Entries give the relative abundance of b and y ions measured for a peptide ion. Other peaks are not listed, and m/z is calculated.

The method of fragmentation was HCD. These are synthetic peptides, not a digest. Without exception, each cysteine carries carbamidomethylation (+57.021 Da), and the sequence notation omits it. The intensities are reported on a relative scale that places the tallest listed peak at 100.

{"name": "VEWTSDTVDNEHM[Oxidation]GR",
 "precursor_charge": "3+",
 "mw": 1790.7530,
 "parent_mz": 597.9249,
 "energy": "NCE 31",
 "MZ": [175.119, 229.118, 232.140, 379.176, 380.164, 415.198, 487.211, 516.235, 537.735, 595.249, 638.765, 645.277, 689.289, 707.299, 759.320, 782.328, 874.347, 973.416, 1189.490, 1276.522, 1276.533, 1377.570],
 "y": [41, 100, 36, 20, 10, 18, 10, 51, 18, 11, 55, 4, 31, 2, 34, 35, 56, 5, 3, 4, 4, 5],
 "ion": ["y1", "b2", "y2", "y3", "y6^2+", "b3", "y8^2+", "y4", "y9^2+", "y10^2+", "y11^2+", "y5", "y12^2+", "b12^2+", "y6", "y13^2+", "y7", "y8", "y10", "y11", "b11", "y12"]}

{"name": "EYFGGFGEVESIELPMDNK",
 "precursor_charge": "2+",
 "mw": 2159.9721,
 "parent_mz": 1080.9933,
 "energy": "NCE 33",
 "MZ": [147.113, 261.156, 293.113, 376.183, 497.203, 507.223, 554.225, 604.276, 701.293, 717.360, 758.314, 846.403, 887.357, 959.487, 986.425, 1046.519, 1115.468, 1175.561, 1274.630, 1403.672, 1460.694, 1607.762, 1721.805],
 "y": [4, 22, 13, 16, 1, 7, 3, 100, 2, 18, 1, 10, 3, 3, 1, 11, 1, 8, 7, 1, 7, 2, 2],
 "ion": ["y1", "y2", "b2", "y3", "b4", "y4", "b5", "y5", "b6", "y6", "b7", "y7", "b8", "y8", "b9", "y9", "b10", "y10", "y11", "y12", "y13", "y14", "y16"]}

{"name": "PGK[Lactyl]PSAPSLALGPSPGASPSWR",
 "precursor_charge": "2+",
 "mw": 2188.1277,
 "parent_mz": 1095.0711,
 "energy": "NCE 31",
 "MZ": [175.119, 355.198, 452.250, 539.282, 545.283, 610.320, 623.346, 632.315, 707.372, 715.388, 760.374, 790.415, 794.404, 825.934, 857.426, 907.488, 917.976, 978.525, 1018.034, 1041.511, 1091.609, 1098.533, 1148.631, 1211.617, 1282.654, 1332.716, 1395.738, 1486.790, 1557.827, 1579.823, 1650.860, 1737.892, 1834.945],
 "y": [16, 100, 7, 6, 12, 35, 1, 10, 5, 1, 5, 9, 8, 5, 14, 4, 19, 3, 5, 20, 9, 32, 6, 11, 14, 3, 1, 1, 1, 51, 5, 3, 17],
 "ion": ["y1", "b3", "b4", "b5", "y4", "b6", "b13^2+", "y5", "b7", "b15^2+", "y7", "y16^2+", "b8", "y17^2+", "y8", "b9", "y19^2+", "b10", "y20^2+", "y10", "b11", "y11", "b12", "y12", "y13", "b14", "y14", "b16", "b17", "y16", "y17", "y18", "y19"]}

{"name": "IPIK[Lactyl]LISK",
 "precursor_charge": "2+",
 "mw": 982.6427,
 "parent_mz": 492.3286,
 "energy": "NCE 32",
 "MZ": [147.113, 211.144, 234.145, 324.228, 347.229, 387.260, 435.787, 460.313, 524.344, 637.428, 660.429, 750.512, 773.513, 870.566],
 "y": [13, 12, 8, 1, 5, 1, 100, 6, 9, 9, 21, 2, 17, 24],
 "ion": ["y1", "b2", "y2", "b3", "y3", "y6^2+", "y7^2+", "y4", "b4", "b5", "y5", "b6", "y6", "y7"]}

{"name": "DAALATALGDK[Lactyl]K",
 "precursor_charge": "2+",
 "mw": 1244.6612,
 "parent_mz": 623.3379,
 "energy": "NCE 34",
 "MZ": [147.113, 187.071, 258.108, 347.229, 352.203, 371.193, 402.727, 442.230, 462.256, 519.277, 543.277, 614.314, 632.361, 703.398, 727.398, 804.446, 875.483, 988.567, 1059.604],
 "y": [4, 69, 100, 51, 1, 19, 1, 6, 10, 40, 2, 1, 34, 29, 1, 57, 73, 23, 7],
 "ion": ["y1", "b2", "b3", "y2", "y6^2+", "b4", "y7^2+", "b5", "y3", "y4", "b6", "b7", "y5", "y6", "b8", "y7", "y8", "y9", "y10"]}

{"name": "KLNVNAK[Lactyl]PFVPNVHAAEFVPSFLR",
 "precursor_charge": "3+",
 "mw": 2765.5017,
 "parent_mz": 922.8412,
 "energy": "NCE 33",
 "MZ": [175.119, 218.139, 288.203, 435.271, 522.303, 619.356, 637.338, 686.872, 718.425, 743.894, 792.420, 841.954, 865.493, 915.489, 964.015, 994.536, 1064.073, 1065.573, 1099.591, 1136.610, 1156.613, 1166.626, 1206.147, 1273.669, 1372.737, 1486.780, 1583.833, 1682.901, 1829.970, 1927.022],
 "y": [15, 2, 2, 1, 3, 41, 14, 2, 9, 3, 77, 9, 21, 1, 50, 23, 10, 52, 2, 60, 2, 4, 2, 53, 8, 8, 100, 5, 3, 15],
 "ion": ["y1", "y3^2+", "y2", "y3", "y4", "y5", "y11^2+", "y12^2+", "y6", "y13^2+", "y14^2+", "y15^2+", "y7", "y16^2+", "y17^2+", "y8", "y18^2+", "y9", "y19^2+", "y10", "y20^2+", "b21^2+", "y21^2+", "y11", "y12", "y13", "y14", "y15", "y16", "y17"]}

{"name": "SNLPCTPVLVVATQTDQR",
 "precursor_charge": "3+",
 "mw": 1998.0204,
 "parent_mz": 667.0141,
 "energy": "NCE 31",
 "MZ": [175.119, 202.082, 303.178, 315.166, 374.683, 410.201, 412.219, 418.204, 459.736, 509.270, 519.252, 647.311, 673.297, 714.396, 748.358, 770.350, 794.412, 819.396, 842.938, 869.419, 899.480, 918.464, 956.501, 982.503, 1017.532, 1081.571, 1130.616, 1326.738, 1427.785],
 "y": [32, 100, 59, 28, 4, 1, 1, 6, 3, 18, 17, 26, 6, 2, 52, 1, 2, 72, 6, 11, 2, 33, 1, 13, 26, 95, 17, 14, 5],
 "ion": ["y1", "b2", "y2", "b3", "y6^2+", "y7^2+", "b4", "y3", "y8^2+", "y9^2+", "y4", "y5", "b6", "y13^2+", "y6", "b7", "y14^2+", "y7", "y15^2+", "b8", "y16^2+", "y8", "y17^2+", "b9", "y9", "b10", "y10", "y12", "y13"]}

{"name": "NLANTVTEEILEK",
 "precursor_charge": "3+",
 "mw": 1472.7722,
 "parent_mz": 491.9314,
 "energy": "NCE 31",
 "MZ": [147.113, 228.134, 251.665, 276.155, 299.171, 389.239, 413.214, 514.262, 588.311, 613.330, 631.366, 714.378, 760.409, 861.456, 960.525, 1085.547],
 "y": [100, 63, 3, 18, 12, 19, 24, 30, 1, 14, 13, 2, 11, 43, 2, 1],
 "ion": ["y1", "b2", "y4^2+", "y2", "b3", "y3", "b4", "b5", "y10^2+", "b6", "y5", "b7", "y6", "y7", "y8", "b10"]}

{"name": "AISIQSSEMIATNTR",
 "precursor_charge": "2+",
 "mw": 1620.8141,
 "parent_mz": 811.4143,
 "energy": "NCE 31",
 "MZ": [175.119, 185.128, 272.160, 276.167, 390.210, 491.257, 513.303, 555.266, 562.294, 600.335, 619.296, 675.378, 719.354, 806.419, 816.410, 935.461, 947.450, 1022.494, 1109.526, 1131.571, 1237.584, 1350.668, 1437.700],
 "y": [26, 45, 62, 7, 11, 25, 7, 3, 62, 4, 6, 26, 1, 36, 5, 27, 3, 31, 100, 3, 76, 7, 17],
 "ion": ["y1", "b2", "b3", "y2", "y3", "y4", "b5", "y10^2+", "y5", "b6", "y11^2+", "y6", "y13^2+", "y7", "b8", "y8", "b9", "y9", "y10", "b11", "y11", "y12", "y13"]}

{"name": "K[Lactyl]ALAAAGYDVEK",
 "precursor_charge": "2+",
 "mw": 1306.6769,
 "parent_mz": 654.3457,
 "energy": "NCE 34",
 "MZ": [147.113, 272.160, 276.155, 375.224, 385.245, 391.190, 426.709, 456.282, 490.251, 527.319, 598.356, 653.314, 655.377, 710.336, 781.373, 852.410, 923.447, 933.468, 1036.531, 1107.568],
 "y": [17, 86, 12, 16, 100, 1, 1, 11, 18, 3, 1, 8, 1, 38, 47, 68, 79, 2, 77, 30],
 "ion": ["y1", "b2", "y2", "y3", "b3", "y7^2+", "y8^2+", "b4", "y4", "b5", "b6", "y5", "b7", "y6", "y7", "y8", "y9", "b9", "y10", "y11"]}

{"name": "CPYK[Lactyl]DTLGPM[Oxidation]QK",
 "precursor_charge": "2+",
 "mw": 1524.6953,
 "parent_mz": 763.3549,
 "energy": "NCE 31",
 "MZ": [147.113, 275.171, 422.207, 519.260, 553.282, 576.281, 621.270, 634.813, 683.340, 689.365, 736.297, 790.413, 905.440, 950.429, 1007.450, 1105.556, 1268.619, 1365.672],
 "y": [46, 14, 1, 23, 6, 100, 2, 2, 15, 12, 1, 17, 50, 1, 6, 23, 16, 3],
 "ion": ["y1", "y2", "y3", "y4", "y9^2+", "y5", "b4", "y10^2+", "y11^2+", "y6", "b5", "y7", "y8", "b7", "b8", "y9", "y10", "y11"]}

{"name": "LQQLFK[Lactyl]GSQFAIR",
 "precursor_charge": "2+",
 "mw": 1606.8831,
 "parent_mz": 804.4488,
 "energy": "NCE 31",
 "MZ": [175.119, 242.150, 288.203, 359.240, 370.208, 444.253, 483.293, 489.772, 506.309, 563.306, 619.848, 630.361, 634.367, 683.878, 717.393, 721.399, 778.421, 830.477, 887.499, 974.531, 978.537, 1102.589, 1125.605, 1238.689, 1249.658, 1320.695, 1366.748, 1433.779],
 "y": [31, 85, 9, 15, 66, 3, 12, 7, 7, 5, 1, 5, 8, 2, 1, 14, 100, 1, 1, 1, 56, 1, 87, 42, 1, 1, 42, 1],
 "ion": ["y1", "b2", "y2", "y3", "b3", "b7^2+", "b4", "y8^2+", "y4", "y9^2+", "y10^2+", "b5", "y5", "y11^2+", "b12^2+", "y6", "y7", "b6", "b7", "b8", "y8", "b9", "y9", "y10", "b10", "b11", "y11", "b12"]}